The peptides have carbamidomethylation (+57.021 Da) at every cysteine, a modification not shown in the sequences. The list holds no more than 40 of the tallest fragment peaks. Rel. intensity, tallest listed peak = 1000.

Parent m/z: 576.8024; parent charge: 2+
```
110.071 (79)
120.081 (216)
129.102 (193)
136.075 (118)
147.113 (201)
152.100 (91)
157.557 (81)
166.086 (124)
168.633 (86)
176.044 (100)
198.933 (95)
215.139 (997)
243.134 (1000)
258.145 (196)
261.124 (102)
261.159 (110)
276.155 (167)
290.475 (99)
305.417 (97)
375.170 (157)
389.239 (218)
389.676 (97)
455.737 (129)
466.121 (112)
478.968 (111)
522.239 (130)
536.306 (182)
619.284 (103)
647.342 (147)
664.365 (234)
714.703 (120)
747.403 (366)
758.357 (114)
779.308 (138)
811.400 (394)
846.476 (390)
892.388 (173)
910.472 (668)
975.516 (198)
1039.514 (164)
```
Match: LEVM[+15.9949]QFLEK (prob. 0.99)
Chemical formula: C52H85N11O16S; Calculated mass: 1151.5896 Da; Bond coverage: 8 of 8; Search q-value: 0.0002; Protein: Acyl-(Acyl-carrier-protein) desaturase (Fjoh_0968, A5FLC3); Residues: 8-16; Organism: Flavobacterium johnsoniae; Residues whose order the peaks leave open: none
Peaks accounted for:
120.081  F immonium
129.102  y1-H2O
147.113  y1
215.139  a2
243.134  b2
258.145  y2-H2O
261.159  int(FL)
276.155  y2
375.170  int(VM[+15.9949]Q)
389.239  y3
455.737  y7++
522.239  int(VM[+15.9949]QF)
536.306  y4
647.342  y5-NH3
664.365  y5
747.403  y6-CH4SO
811.400  y6
846.476  y7-CH4SO
910.472  y7
975.516  y8-CH4SO
1039.514  y8

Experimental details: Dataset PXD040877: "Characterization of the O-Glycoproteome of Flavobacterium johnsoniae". The sample material stems from Flavobacterium johnsoniae UW101. The sample: strain: UW101; extract: SDS-PAGE gel bands, trypsin digest. Proteolysis was carried out with trypsin. Spectrometer: Orbitrap Fusion Lumos.